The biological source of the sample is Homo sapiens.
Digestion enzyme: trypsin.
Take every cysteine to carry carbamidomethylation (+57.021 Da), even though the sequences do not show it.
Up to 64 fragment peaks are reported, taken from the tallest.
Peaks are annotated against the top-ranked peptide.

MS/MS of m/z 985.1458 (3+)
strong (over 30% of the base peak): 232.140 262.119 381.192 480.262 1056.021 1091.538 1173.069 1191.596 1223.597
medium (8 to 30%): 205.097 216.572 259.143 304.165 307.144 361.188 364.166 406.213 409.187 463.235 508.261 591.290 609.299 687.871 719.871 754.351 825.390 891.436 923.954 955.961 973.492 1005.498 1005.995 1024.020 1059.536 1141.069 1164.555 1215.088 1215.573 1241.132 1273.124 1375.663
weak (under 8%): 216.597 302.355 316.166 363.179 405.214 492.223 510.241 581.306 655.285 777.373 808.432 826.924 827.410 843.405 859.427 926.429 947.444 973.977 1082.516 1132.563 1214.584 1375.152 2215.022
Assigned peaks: 232.140 = y2, 808.432 = y7, 719.871 = y13²⁺, 777.373 = y14²⁺, 826.924 = y15²⁺, 891.436 = y16²⁺, 955.961 = y17²⁺, 1005.498 = y18²⁺, 1056.021 = y19²⁺, 1091.538 = y20²⁺, 1173.069 = y21²⁺, 1223.597 = y22²⁺, 1273.124 = y23²⁺, 1375.152 = y25²⁺, 205.097 = b2, 262.119 = b3, 409.187 = b4, 508.261 = b5, 609.299 = b6, 843.405 = b8, 687.871 = y13-CH4SO²⁺, 947.444 = y17-NH3²⁺, 973.492 = y18-CH4SO²⁺, 1024.020 = y19-CH4SO²⁺, 1059.536 = y20-CH4SO²⁺, 1082.516 = y20-H2O²⁺, 1141.069 = y21-CH4SO²⁺, 1164.555 = y21-NH3²⁺, 1191.596 = y22-CH4SO²⁺, 1214.584 = y22-H2O²⁺, 1215.088 = y22-NH3²⁺, 1241.132 = y23-CH4SO²⁺, 591.290 = b6-H2O, 754.351 = b7-H2O, 825.390 = b8-H2O, 926.429 = b9-H2O, 381.192 = a4, 480.262 = a5, 581.306 = a6, 304.165 = internal GFV, 405.214 = internal GFVT, 1005.995 = y18²⁺ isotope, 1375.663 = y25²⁺ isotope
Plausible peptides:
#1 GFGFVTYATVEEVDAAM(+15.99)NARPHKVDGR (prob. 0.99)
Modifications: oxidation on M17
Calculated monoisotopic mass: 2952.4188 Da
Precursor error: -1.1 ppm
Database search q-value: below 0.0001
Residues the ladder does not order: G1-F2, A15-R20, P21-D25, G26-R27